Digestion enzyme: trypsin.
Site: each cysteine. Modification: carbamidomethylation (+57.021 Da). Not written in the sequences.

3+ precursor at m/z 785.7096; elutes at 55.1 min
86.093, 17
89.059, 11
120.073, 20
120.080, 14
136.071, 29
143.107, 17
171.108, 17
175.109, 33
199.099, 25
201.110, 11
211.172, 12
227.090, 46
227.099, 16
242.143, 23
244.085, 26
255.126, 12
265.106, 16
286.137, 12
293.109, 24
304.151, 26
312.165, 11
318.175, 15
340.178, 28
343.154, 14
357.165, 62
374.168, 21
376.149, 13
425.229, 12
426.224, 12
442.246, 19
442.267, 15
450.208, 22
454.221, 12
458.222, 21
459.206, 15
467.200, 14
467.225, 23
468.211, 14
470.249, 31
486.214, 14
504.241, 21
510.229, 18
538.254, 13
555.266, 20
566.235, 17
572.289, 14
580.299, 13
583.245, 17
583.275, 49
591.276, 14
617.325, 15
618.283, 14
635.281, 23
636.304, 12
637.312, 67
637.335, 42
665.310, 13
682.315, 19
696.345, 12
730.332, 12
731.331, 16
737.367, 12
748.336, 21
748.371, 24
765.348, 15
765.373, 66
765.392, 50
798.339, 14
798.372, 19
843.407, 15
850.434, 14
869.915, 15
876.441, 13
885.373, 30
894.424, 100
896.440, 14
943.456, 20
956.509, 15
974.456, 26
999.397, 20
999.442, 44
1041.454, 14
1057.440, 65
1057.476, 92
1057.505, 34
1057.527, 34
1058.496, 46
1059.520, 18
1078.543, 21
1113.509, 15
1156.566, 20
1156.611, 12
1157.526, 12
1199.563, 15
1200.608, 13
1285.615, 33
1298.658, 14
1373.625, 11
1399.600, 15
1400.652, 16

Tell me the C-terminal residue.
R, arginine.

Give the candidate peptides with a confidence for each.
1. GLADIFPEINEVYEQGLYER, probability 0.99

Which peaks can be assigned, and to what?
imm. F 120.080
y3+ 467.225
y4+ 580.299
b6+ 617.325
y5+ 637.335
y6-NH3+ 748.371
y6+ 765.392
y14++ 869.915
y7+ 894.424
y15++ 943.456
b9+ 956.509
y8+ 1057.505
y9+ 1156.566
y10+ 1285.615
b12+ 1298.658